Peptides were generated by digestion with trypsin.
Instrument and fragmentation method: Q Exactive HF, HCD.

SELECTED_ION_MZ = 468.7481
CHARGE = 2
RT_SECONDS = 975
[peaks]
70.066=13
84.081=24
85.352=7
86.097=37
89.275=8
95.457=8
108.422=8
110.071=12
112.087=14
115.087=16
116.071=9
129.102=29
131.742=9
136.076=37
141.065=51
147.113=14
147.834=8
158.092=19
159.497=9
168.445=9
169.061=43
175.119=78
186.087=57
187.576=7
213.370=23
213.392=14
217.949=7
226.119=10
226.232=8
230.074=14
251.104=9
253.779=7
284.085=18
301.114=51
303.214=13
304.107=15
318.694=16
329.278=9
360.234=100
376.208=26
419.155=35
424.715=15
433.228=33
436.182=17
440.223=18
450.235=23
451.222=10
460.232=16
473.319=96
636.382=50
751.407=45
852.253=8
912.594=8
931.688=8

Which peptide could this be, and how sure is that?
ANDYLGKR (confident, 99%)

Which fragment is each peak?
ion	m/z
immonium K-NH3	84.081
immonium L/I	86.097
immonium R-NH3	112.087
immonium Y	136.076
a2	158.092
b2-NH3	169.061
y1	175.119
b2	186.087
b3-NH3	284.085
b3	301.114
y2	303.214
y5(2+)	318.694
y3	360.234
y6(2+)	376.208
y7-NH3(2+)	424.715
y7(2+)	433.228
precursor-NH3(2+)	460.232
y4	473.319
y5	636.382
y6	751.407

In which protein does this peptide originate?
ATP synthase gamma chain (atpG, A0A1H4L7V5, Maribacter dokdonensis), residues 122 to 129.

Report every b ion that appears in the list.
b2 and b3.